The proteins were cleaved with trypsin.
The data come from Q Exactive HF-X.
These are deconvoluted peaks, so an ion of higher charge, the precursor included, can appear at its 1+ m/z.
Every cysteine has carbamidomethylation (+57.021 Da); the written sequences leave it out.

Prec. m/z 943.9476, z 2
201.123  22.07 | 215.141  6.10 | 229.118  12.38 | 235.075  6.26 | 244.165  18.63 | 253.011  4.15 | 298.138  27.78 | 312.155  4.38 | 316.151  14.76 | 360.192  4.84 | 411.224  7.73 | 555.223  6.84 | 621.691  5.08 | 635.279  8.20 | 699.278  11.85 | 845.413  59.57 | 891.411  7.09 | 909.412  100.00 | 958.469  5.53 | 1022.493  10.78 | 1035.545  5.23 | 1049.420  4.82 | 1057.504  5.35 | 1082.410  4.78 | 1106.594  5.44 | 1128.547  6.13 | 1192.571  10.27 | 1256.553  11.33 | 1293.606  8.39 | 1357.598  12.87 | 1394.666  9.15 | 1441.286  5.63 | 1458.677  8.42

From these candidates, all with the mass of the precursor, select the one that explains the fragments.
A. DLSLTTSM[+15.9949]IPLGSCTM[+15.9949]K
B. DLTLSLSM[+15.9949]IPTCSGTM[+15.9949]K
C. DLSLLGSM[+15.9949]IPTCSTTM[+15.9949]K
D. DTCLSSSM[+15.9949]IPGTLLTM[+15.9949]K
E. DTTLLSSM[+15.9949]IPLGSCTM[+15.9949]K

Answer: A, DLSLTTSM[+15.9949]IPLGSCTM[+15.9949]K. Matches among the b and y ions: 9 for A, 3 for B, 3 for C, 0 for D and 5 for E.

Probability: 99%
Explained peaks: 201.123 a2, 229.118 b2, 235.075 int SM[+15.9949], 298.138 b3-18, 316.151 b3, 411.224 b4-18, 555.223 y4, 635.279 y6-64, 699.278 y6, 845.413 y8-64, 891.411 y8-18, 909.412 y8, 1022.493 y9, 1057.504 b10-18, 1192.571 y11-64, 1256.553 y11, 1293.606 y12-64, 1357.598 y12, 1394.666 y13-64, 1458.677 y13